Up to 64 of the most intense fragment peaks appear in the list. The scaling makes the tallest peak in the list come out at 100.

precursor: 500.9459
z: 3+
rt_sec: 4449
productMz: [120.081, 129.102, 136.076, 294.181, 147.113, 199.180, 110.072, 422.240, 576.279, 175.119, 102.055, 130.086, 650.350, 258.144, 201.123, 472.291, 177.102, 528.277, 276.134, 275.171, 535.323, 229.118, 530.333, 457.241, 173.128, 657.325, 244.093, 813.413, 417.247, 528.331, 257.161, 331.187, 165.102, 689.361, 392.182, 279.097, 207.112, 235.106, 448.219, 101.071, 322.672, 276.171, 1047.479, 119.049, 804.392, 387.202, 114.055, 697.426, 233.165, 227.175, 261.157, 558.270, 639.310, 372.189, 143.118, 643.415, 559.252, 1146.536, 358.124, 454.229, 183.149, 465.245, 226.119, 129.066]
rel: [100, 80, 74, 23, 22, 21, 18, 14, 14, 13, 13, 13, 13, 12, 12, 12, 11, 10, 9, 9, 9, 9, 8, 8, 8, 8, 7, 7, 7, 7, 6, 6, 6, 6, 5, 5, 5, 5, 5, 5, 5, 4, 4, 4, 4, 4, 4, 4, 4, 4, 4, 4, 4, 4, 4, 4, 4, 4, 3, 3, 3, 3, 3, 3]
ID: LIKVENFEAYFK
How sure: good, 90%
Modified residues: none
Precursor error: +9.0 ppm
Matched intensity: 61%
Bond coverage: 9 of 11
Residues whose order the peaks leave open: E5-N6
Peak annotations:
m/z 147.11: y1+ +K
m/z 294.18: y2+ +F
m/z 457.24: y3+ +Y
m/z 528.28: y4+ +A
m/z 657.33: y5+ +E
m/z 804.39: y6+ +F
m/z 1047.48: y8+ +EN
m/z 1146.54: y9+ +V
m/z 227.18: b2+ +LI
m/z 697.43: b6+
m/z 129.10: y1-H2O+
m/z 130.09: y1-NH3+
m/z 276.17: y2-H2O+
m/z 639.31: y5-H2O+
m/z 199.18: a2+
m/z 201.12: VE-CO internal
m/z 207.11: AY-CO internal
m/z 229.12: VE internal
m/z 235.11: AY internal
m/z 244.09: EN internal
m/z 102.06: immonium E
m/z 120.08: immonium F
m/z 136.08: immonium Y

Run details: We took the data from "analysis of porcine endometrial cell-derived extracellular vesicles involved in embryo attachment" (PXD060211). The origin of the sample is Sus scrofa domesticus. Experimental condition: strain: primary endometrial cells; material: extracellular vesicles from cell culture medium; medium: DMEM without fetal bovine serum. Digestion protease: trypsin. Mass spectrometer: Q Exactive.